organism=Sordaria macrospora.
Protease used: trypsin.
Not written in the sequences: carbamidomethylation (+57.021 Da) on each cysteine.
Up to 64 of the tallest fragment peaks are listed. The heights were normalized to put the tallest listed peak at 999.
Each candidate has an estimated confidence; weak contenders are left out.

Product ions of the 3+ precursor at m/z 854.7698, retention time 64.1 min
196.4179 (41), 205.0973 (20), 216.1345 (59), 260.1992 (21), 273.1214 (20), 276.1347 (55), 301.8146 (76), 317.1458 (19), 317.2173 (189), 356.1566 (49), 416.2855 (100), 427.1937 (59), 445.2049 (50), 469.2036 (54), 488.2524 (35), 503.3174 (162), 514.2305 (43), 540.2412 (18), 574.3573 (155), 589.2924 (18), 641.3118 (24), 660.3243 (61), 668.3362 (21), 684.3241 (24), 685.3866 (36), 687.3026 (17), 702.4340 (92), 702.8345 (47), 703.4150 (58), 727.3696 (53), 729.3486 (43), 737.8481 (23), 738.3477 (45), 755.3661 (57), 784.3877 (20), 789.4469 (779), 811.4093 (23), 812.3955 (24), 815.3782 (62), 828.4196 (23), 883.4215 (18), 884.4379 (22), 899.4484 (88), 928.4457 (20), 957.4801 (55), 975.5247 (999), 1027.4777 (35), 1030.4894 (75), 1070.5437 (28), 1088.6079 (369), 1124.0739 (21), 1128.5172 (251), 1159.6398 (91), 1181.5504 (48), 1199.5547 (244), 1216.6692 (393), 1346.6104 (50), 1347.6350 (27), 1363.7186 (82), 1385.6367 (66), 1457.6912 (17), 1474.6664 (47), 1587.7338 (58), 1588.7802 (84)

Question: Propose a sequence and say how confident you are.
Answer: ATGSGASKPAAGGDAFGALWSQASVGIK
Conf.: 99%

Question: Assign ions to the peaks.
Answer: {"y2": 260.1992, "y3": 317.2173, "y4": 416.2855, "y5": 503.3174, "y6": 574.3573, "y8": 789.4469, "y9": 975.5247, "y10": 1088.6079, "y11": 1159.6398, "y12": 1216.6692, "y13": 1363.7186, "b4": 317.1458, "b6": 445.2049, "b8": 660.3243, "b10": 828.4196, "b11": 899.4484, "b14": 1128.5172, "b15": 1199.5547, "b16": 1346.6104, "b18": 1474.6664, "b18++": 737.8481, "b23++": 1030.4894, "y7-NH3": 685.3866, "y16-H2O": 1588.7802, "b5-H2O": 356.1566, "b6-H2O": 427.1937, "b7-H2O": 514.2305, "b10-NH3": 811.4093, "b15-H2O": 1181.5504, "b17-H2O": 1385.6367, "b18-NH3": 1457.6912, "b18-NH3++": 729.3486, "int FG": 205.0973, "int SK": 216.1345, "int AFG": 276.1347, "int PAAGGD": 469.2036}

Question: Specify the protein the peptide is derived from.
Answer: ENTH domain-containing protein (SMACR_01405, A0A8S8ZQG7), residues 384 to 411.

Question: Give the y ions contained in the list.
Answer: y2, y3, y4, y5, y6, y8, y9, y10, y11, y12 and y13.